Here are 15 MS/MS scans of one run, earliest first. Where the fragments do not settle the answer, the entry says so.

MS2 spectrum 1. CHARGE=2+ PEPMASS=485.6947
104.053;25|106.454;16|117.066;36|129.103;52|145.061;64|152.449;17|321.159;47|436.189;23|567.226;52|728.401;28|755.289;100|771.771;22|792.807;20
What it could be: {"SGAGMMDC[Propionamide]K": 0.75}
What each peak is: 321.159 y2; 436.189 y3; 567.226 y4; 755.289 y6; 145.061 b2; 129.103 y1-H2O; 117.066 a2; 104.053 imm. M

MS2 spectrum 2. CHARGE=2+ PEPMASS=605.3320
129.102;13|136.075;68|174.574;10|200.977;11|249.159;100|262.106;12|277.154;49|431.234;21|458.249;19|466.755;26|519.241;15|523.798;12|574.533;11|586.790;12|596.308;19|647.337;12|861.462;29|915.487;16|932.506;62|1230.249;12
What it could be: {"YLATIKKENE at M+1": 0.99}
Elemental formula: C54H89N13O18
Theoretical neutral mass: 1207.6449 Da
What each peak is: 262.106 y2; 519.241 y4; 647.337 y5; 861.462 y7; 431.234 y7²⁺; 932.506 y8; 466.755 y8²⁺; 277.154 b2; 915.487 y8-NH3; 458.249 y8-NH3²⁺; 249.159 a2; 596.308 precursor-NH3²⁺; 136.075 imm. Y

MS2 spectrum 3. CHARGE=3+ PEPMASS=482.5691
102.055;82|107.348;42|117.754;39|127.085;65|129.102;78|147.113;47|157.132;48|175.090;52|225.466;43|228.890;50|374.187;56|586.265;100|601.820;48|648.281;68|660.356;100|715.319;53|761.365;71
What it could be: {"KC[Propionamide]APDEAGDIVEK": 0.40}
What each peak is: 147.113 y1; 660.356 y6; 374.187 b3; 586.265 b5; 715.319 b6; 129.102 y1-H2O; 102.055 imm. E

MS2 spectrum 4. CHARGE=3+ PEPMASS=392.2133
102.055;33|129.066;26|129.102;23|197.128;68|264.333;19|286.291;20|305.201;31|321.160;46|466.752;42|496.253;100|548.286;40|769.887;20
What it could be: {"EIDRIGAVC[Propionamide]K": 0.40}
What each peak is: 321.160 y2; 548.286 y5; 466.752 y8²⁺; 129.102 y1-H2O; 496.253 b4-H2O; 102.055 a1; 129.066 int. GA

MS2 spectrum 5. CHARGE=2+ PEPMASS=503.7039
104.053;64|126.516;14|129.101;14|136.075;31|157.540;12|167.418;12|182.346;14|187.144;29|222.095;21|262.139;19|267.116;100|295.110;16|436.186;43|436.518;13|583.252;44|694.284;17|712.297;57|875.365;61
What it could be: {"MYEFC[Propionamide]DK": 0.90}
Elemental formula: C44H63N9O14S2
Theoretical neutral mass: 1005.3936 Da
What each peak is: 262.139 y2; 436.186 y3; 583.252 y4; 712.297 y5; 875.365 y6; 295.110 b2; 129.101 y1-H2O; 694.284 y5-H2O; 267.116 a2; 104.053 imm. M; 136.075 imm. Y

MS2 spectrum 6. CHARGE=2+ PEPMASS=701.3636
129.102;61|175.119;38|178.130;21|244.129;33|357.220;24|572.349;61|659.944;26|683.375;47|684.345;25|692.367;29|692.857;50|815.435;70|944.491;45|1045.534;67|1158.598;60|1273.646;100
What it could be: {"KDLTENEVNALR": 0.90}
Elemental formula: C58H100N18O22
Theoretical neutral mass: 1400.7260 Da
What each peak is: 175.119 y1; 572.349 y5; 815.435 y7; 944.491 y8; 1045.534 y9; 1158.598 y10; 1273.646 y11; 244.129 b2; 357.220 b3; 683.375 y6-H2O; 692.367 precursor-H2O²⁺; 692.857 precursor-NH3²⁺

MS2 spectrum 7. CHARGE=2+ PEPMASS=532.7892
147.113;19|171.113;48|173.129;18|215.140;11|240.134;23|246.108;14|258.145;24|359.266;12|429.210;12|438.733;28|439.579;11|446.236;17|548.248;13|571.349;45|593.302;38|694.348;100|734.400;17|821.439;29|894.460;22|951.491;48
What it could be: {"LGSLTFNNAK": 0.99}
Elemental formula: C47H77N13O15
Theoretical neutral mass: 1063.5662 Da
What each peak is: 147.113 y1; 446.236 y4; 593.302 y5; 694.348 y6; 894.460 y8; 951.491 y9; 171.113 b2; 258.145 b3; 429.210 y4-NH3; 438.733 y8-H2O²⁺; 240.134 b3-H2O; 215.140 int. LT

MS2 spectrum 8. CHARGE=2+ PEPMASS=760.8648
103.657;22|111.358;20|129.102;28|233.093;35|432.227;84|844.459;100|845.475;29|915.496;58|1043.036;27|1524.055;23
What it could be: {"MTGGQMAPTTLPGMK": 0.90}
Elemental formula: C63H109N17O20S3
Theoretical neutral mass: 1519.7197 Da
What each peak is: 432.227 y4; 844.459 y8; 915.496 y9; 233.093 b2; 129.102 y1-H2O

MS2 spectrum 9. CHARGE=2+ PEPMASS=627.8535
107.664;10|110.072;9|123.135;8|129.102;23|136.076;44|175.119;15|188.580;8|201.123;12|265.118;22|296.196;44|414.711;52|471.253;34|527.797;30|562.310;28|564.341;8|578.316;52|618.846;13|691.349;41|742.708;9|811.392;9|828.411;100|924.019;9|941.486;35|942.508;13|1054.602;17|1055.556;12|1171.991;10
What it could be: {"VTLLHEMQKR": 0.99}
Elemental formula: C54H95N17O15S
Theoretical neutral mass: 1253.6914 Da
What each peak is: 175.119 y1; 562.310 y4; 691.349 y5; 828.411 y6; 414.711 y6²⁺; 941.486 y7; 471.253 y7²⁺; 527.797 y8²⁺; 578.316 y9²⁺; 201.123 b2; 564.341 b5; 811.392 y6-NH3; 296.196 b3-H2O; 618.846 precursor-H2O²⁺; 110.072 imm. H

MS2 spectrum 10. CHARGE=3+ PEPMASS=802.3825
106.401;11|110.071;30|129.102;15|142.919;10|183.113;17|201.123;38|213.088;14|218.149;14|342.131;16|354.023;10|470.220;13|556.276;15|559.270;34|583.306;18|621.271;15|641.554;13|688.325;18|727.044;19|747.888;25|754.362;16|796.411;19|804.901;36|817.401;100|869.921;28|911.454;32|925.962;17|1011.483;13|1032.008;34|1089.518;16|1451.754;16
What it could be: {"EVNPDIMVIC[Propionamide]HGGPIAEPEDAK": 0.35}
What each peak is: 218.149 y2; 559.270 y5; 688.325 y6; 754.362 y14²⁺; 925.962 y17²⁺; 1032.008 y19²⁺; 129.102 y1-H2O; 201.123 a2; 342.131 int. PED; 556.276 int. PDIMV; 110.071 imm. H

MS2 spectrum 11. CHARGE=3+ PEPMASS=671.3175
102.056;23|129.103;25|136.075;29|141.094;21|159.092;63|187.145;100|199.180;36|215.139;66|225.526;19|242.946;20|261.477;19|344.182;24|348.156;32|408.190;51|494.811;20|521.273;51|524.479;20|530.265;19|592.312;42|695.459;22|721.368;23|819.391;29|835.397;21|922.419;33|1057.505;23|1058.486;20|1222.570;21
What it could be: {"TLEPSYVWNSNEALC[Propionamide]SK": 0.75}
What each peak is: 408.190 y3; 521.273 y4; 592.312 y5; 721.368 y6; 835.397 y7; 922.419 y8; 1222.570 y10; 215.139 b2; 344.182 b3; 129.103 y1-H2O; 187.145 a2; 348.156 int. PSY; 102.056 imm. E; 136.075 imm. Y; 159.092 imm. W

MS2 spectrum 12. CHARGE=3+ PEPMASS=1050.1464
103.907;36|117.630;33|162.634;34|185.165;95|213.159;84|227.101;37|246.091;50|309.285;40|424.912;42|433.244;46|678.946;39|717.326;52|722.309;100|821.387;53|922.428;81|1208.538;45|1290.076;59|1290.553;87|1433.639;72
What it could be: {"LVMNLGYSHPVEMEDPEGVETVC[Propionamide]DGQTK": 0.40}
What each peak is: 433.244 y4; 722.309 y6; 821.387 y7; 922.428 y8; 1433.639 y13; 717.326 y13²⁺; 213.159 b2; 185.165 a2; 227.101 int. PE; 246.091 int. MN

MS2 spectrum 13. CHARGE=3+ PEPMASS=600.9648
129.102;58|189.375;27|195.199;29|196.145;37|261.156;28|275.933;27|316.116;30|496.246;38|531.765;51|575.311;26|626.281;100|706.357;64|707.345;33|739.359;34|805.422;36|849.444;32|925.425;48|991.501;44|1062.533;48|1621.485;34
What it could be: {"QLSGE[Dehydrated]EIADAVMKGENK": 0.30, "QLSGEE[Dehydrated]IADAVMKGENK": 0.30, "QLS[Dehydrated]GEEIADAVMKGENK": 0.25}
These differ only in where the modification sits.
What each peak is (best match): 261.156 y2; 575.311 y5; 706.357 y6; 805.422 y7; 991.501 y9; 496.246 y9²⁺; 1062.533 y10; 531.765 y10²⁺; 626.281 b6; 739.359 b7; 925.425 b9; 129.102 y1-H2O

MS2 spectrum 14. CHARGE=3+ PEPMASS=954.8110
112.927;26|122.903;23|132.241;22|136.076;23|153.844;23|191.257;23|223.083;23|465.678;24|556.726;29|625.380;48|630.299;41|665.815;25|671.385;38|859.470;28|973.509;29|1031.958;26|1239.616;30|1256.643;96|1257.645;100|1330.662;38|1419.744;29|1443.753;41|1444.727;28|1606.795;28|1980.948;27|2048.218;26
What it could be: {"RGINAITTC[Propionamide]EEAIYPWNTSPAITNR": 0.35}
What each peak is: 671.385 y6; 859.470 y8; 973.509 y9; 1256.643 y11; 625.380 b6; 630.299 b11²⁺; 1330.662 b12; 665.815 b12²⁺; 1443.753 b13; 1606.795 b14; 1239.616 y11-NH3; 136.076 imm. Y; 1257.645 y11 iso1

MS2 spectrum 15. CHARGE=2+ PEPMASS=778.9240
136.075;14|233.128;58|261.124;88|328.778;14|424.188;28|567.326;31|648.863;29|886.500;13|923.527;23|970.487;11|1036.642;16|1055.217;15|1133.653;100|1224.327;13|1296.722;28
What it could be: {"PYYPLGVYKDITK": 0.75}
What each peak is: 923.527 y8; 1133.653 y10; 567.326 y10²⁺; 1296.722 y11; 648.863 y11²⁺; 261.124 b2; 424.188 b3; 233.128 a2; 136.075 imm. Y

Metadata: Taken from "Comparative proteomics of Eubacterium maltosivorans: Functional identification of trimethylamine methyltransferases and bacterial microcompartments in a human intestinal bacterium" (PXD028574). The analysed material came from Eubacterium maltosivorans. Eubacterium maltosivorans, a human gut bacterium, was grown on different quaternary amines (carnitine, choline, betaine) and a further condition to identify proteins such as trimethylamine methyltransferases and bacterial microcompartment proteins involved in their degradation. Each condition was done in two biological replicates and analysed by shotgun proteomics. Cell pellets were sonicated, reduced (DTT), denatured (urea), alkylated (acrylamide), cleaned up by PAC on speedbeads, trypsin-digested overnight; peptides analysed by nanoLC-MS/MS on an Orbitrap Exploris 480. Experimental condition: material: cells; medium: basal medium with 2.5 g/L peptone and 2.5 g/L yeast extract; treatment: carnitine; dose: 20 mM; time: late exponential phase. Digestion: trypsin. Measured on Orbitrap Exploris 480 (HCD).